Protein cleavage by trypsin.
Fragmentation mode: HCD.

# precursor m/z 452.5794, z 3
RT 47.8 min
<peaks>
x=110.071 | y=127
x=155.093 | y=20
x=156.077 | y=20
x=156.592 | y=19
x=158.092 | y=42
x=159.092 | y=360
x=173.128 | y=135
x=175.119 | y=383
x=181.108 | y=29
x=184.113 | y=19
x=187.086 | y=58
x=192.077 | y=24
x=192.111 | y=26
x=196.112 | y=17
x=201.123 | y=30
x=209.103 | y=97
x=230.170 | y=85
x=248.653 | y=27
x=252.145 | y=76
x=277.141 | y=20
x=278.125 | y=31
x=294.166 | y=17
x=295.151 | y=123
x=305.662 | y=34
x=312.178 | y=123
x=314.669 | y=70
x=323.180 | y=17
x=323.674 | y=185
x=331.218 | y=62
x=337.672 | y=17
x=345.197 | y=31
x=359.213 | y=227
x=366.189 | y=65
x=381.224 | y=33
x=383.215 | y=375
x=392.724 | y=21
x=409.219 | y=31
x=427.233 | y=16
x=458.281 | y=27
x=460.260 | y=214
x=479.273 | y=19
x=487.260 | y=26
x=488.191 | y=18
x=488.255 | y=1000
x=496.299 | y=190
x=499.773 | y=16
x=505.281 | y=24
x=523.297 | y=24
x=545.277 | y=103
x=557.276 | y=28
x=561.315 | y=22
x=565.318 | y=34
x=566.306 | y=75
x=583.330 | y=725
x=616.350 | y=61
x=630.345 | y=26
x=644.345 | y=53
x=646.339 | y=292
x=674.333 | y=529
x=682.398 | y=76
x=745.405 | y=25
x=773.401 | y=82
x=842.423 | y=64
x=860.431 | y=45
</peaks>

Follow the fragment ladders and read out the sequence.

For the precursor at m/z 452.5794 in charge state 3+, the neutral mass is 1354.716 Da.

Start at 19.018 (water plus a proton) and follow the y series from the C-terminus:
y1 175.119: +156.101 = R
y2 312.178: +137.059 = H
y3 383.215: +71.037 = A
y4 496.299: +113.084 = L/I
y5 583.330: +87.031 = S
y6 682.398: +99.068 = V
Step from the final y ion to the whole peptide (MH+): 673.33 = a gap that this step does not resolve

b series, N-terminal end first, starting from the mass of a proton (1.007):
b1 359.213: +358.206 = E with the terminal +229.16
b2 488.255: +129.042 = E
b3 674.333: +186.078 = W
b4 773.401: +99.068 = V
b5 860.431: +87.030 = S

Matched to (tmt)-EEWVSLAHR, 1354.720 Da calc. Telling L from I takes more than these masses.

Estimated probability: 0.99
Labelled peaks:
b2: 488.26
y5: 583.33
b3: 674.33
y1: 175.12
y3: 383.22
immonium W: 159.09
a3: 646.34
b1: 359.21
a2: 460.26
y4: 496.30
SL-CO internal: 173.13
immonium H: 110.07
y2: 312.18
y2-NH3: 295.15
AH internal: 209.10
tag ion: 230.17
b4: 773.40
y6: 682.40
y5-NH3: 566.31
y3-NH3: 366.19
b5-H2O: 842.42
a1: 331.22
b5: 860.43
y1-NH3: 158.09
y5-H2O: 565.32
SLAH internal: 409.22
SL internal: 201.12
AH-CO internal: 181.11
y4^2: 248.65
y3^2: 192.11
a4: 745.41
y4-NH3: 479.27
y2^2: 156.59
y2-H2O: 294.17